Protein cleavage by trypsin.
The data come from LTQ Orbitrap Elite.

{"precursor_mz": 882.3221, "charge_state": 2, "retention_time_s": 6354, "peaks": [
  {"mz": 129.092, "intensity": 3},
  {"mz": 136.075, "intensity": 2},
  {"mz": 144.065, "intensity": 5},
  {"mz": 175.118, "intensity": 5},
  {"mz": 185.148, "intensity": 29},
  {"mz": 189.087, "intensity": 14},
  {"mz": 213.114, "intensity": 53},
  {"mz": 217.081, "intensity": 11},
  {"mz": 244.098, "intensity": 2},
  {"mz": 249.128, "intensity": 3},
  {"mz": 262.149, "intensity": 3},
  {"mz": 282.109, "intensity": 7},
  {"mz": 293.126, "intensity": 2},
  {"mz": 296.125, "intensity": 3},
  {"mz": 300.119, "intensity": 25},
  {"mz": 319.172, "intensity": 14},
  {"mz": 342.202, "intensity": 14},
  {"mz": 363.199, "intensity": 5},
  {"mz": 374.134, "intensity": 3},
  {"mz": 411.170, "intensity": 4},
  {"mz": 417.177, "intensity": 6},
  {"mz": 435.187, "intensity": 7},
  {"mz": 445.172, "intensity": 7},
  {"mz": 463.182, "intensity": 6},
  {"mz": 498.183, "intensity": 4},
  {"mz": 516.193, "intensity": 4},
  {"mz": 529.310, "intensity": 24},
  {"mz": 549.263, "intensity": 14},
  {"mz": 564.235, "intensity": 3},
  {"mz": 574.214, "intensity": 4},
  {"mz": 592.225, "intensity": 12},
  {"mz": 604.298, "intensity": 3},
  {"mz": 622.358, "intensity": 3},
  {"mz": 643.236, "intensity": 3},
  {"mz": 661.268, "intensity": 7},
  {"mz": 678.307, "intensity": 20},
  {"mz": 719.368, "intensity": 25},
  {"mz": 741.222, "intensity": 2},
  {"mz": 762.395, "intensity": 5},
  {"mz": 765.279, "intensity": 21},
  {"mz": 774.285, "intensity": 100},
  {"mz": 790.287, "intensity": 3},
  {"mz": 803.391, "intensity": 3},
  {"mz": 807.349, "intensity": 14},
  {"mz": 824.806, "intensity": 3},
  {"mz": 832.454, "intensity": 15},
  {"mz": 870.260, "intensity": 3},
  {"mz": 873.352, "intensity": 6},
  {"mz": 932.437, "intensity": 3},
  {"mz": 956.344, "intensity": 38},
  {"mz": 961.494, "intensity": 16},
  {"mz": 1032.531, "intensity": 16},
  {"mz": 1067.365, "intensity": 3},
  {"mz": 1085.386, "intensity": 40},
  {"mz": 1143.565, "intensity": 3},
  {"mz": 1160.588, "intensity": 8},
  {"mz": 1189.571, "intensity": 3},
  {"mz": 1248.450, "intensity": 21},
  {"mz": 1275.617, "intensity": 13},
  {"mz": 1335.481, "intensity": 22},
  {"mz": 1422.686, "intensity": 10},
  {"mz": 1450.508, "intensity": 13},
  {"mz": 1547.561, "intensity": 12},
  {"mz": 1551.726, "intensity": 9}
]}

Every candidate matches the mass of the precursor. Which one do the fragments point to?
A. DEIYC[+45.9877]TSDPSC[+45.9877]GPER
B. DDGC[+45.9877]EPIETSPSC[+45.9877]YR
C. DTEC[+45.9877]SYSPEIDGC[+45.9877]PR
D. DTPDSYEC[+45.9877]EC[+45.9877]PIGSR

DTPDSYEC[+45.9877]EC[+45.9877]PIGSR, option D.

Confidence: 99%
Annotated peaks:
175.12 y1
262.15 y2
319.17 y3
529.31 y5
678.31 y6
807.35 y7
956.34 y8
1085.39 y9
1248.45 y10
1335.48 y11
1450.51 y12
1547.56 y13
774.29 y13²⁺
824.81 y14²⁺
217.08 b2
516.19 b5
765.28 y13-H2O²⁺
296.13 b3-H2O
498.18 b5-H2O
790.29 b7-H2O
189.09 a2
282.11 internal PDS-H2O
300.12 internal PDS
463.18 internal PDSY
592.23 internal PDSYE
741.22 internal PDSYEC[+45.9877]
136.08 imm(Y)